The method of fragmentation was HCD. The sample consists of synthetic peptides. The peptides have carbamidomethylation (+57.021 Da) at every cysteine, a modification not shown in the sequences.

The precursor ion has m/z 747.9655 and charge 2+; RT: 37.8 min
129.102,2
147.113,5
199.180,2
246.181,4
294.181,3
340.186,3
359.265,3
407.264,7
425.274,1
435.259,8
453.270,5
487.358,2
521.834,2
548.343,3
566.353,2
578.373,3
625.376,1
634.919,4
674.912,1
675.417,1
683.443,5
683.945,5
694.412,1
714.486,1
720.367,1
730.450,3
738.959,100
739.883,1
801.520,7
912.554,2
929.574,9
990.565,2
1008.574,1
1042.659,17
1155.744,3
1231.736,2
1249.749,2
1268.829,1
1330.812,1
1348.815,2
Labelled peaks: 129.102 -> y1-H2O+, 147.113 -> y1+, 246.181 -> y2+, 340.186 -> b3+, 359.265 -> y3+, 425.274 -> a4+, 435.259 -> b4-H2O+, 453.270 -> b4+, 487.358 -> y4+, 521.834 -> y9++, 548.343 -> b5-H2O+, 566.353 -> b5+, 578.373 -> y10++, 625.376 -> b11++, 634.919 -> y11++, 674.912 -> b12++, 675.417 -> b12++ isotope, 683.443 -> y12++, 683.945 -> y12++ isotope, 694.412 -> b6+, 714.486 -> y6+, 738.959 -> precursor-H2O++, 801.520 -> y7+, 912.554 -> y8-NH3+, 929.574 -> y8+, 990.565 -> b9-H2O+, 1008.574 -> b9+, 1042.659 -> y9+, 1155.744 -> y10+, 1231.736 -> b11-H2O+, 1249.749 -> b11+, 1268.829 -> y11+, 1330.812 -> b12-H2O+, 1348.815 -> b12+
Candidate: EPLILQSQVKIVK
Conf.: very high
Elemental formula: C69H123N17O19; Calculated monoisotopic mass: 1493.9181 Da; Matched intensity: 92%; Backbone bonds with an ion: 11 of 12; Order not fixed by the main ion series: Q8-V9